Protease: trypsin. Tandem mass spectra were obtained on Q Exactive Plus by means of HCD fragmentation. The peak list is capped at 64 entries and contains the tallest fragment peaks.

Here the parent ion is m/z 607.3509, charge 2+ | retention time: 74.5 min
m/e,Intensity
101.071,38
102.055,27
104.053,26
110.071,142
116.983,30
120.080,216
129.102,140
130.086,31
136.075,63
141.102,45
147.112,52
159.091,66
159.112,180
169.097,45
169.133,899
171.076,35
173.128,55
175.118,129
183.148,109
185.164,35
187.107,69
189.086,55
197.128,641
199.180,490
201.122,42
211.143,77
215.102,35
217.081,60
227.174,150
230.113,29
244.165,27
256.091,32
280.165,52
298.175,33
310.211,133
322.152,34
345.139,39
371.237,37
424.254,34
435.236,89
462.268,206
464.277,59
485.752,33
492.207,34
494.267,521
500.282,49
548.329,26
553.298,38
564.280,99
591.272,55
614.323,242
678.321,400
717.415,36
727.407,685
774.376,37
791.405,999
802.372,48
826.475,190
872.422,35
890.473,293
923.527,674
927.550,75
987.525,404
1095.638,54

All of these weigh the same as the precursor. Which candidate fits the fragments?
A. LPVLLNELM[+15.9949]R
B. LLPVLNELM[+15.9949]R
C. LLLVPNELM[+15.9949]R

B fits best. Matched b and y ions per candidate: 8 for A, 10 for B and 8 for C.

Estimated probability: 0.99
Peak labels:
  102.055 Imm-E
  104.053 Imm-M
  175.118 y1
  199.180 a2
  227.174 b2
  310.211 LPV internal
  322.152 y2
  371.237 y3-CH4SO
  424.254 PVLN internal
  435.236 y3
  462.268 y8-CH4SO++
  485.752 y8-NH3++
  494.267 y8++
  500.282 y4-CH4SO
  553.298 PVLNE internal
  564.280 y4
  614.323 y5-CH4SO
  678.321 y5
  727.407 y6-CH4SO
  774.376 y6-NH3
  791.405 y6
  826.475 y7-CH4SO
  890.473 y7
  923.527 y8-CH4SO
  987.525 y8